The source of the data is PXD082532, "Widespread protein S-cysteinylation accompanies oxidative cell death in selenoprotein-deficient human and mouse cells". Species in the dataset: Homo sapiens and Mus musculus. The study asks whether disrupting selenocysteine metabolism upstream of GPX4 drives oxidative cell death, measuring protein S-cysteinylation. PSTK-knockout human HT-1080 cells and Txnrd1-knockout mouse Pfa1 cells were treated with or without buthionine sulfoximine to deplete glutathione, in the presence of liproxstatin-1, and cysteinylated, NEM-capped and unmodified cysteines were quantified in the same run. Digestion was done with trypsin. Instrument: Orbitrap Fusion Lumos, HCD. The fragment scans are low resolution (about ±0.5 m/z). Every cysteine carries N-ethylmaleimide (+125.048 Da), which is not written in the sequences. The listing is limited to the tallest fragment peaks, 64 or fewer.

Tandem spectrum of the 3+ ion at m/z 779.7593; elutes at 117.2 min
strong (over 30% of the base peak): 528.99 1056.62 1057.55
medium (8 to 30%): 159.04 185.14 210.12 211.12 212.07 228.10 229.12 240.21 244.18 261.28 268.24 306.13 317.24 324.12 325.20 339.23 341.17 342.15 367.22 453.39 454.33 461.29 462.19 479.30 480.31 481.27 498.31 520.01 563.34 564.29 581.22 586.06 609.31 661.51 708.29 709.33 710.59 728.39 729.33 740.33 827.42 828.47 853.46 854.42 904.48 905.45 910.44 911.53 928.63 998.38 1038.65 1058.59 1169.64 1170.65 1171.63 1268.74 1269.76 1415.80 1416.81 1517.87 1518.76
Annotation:
* 317.24 = y3+ +LGK
* 729.33 = y6+ +QFH
* 480.31 = y8++ +TE
* 1056.62 = y9+ +P
* 528.99 = y9++
* 1169.64 = y10+ +L
* 1268.74 = y11+ +V
* 1415.80 = y12+ +F
* 228.10 = b2+ +(+42.01)-AN
* 342.15 = b3+ +N
* 609.31 = b6+ +PGI
* 740.33 = b14++
* 210.12 = b2-H2O+
* 324.12 = b3-H2O+
* 904.48 = b9-H2O+
* 708.29 = b7+ or y12++
* 1057.55 = y9+ iso1
* 1170.65 = y10+ iso1
* 1416.81 = y12+ iso1
First choice: (+42.01)-ANNPGIVLTFVLPTEQFHLGK, 0.80; something else, 0.20